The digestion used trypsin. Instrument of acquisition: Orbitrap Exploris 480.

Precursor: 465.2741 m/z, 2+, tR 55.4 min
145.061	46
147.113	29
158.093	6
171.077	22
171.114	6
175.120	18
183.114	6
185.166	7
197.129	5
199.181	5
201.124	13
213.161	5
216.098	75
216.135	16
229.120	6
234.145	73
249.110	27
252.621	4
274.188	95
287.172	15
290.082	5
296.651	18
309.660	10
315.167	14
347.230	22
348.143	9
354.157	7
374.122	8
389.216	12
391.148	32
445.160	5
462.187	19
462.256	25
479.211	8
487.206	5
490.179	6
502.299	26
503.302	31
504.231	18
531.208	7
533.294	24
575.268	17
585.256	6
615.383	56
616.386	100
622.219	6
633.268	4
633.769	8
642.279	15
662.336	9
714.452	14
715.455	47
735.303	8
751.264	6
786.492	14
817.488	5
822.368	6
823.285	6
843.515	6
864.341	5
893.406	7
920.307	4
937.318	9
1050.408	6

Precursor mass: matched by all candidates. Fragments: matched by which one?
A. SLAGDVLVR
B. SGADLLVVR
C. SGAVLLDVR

(C)
Count of matched b and y ions: 3 for A, 5 for B and 9 for C.

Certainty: confident
Fragment assignments: {"175.120": "y1 +R", "274.188": "y2 +V", "389.216": "y3 +D", "502.299": "y4 +L", "615.383": "y5 +L", "714.452": "y6 +V", "145.061": "b2 +SG", "216.098": "b3 +A", "315.167": "b4 +V", "158.093": "y1-NH3", "287.172": "a4"}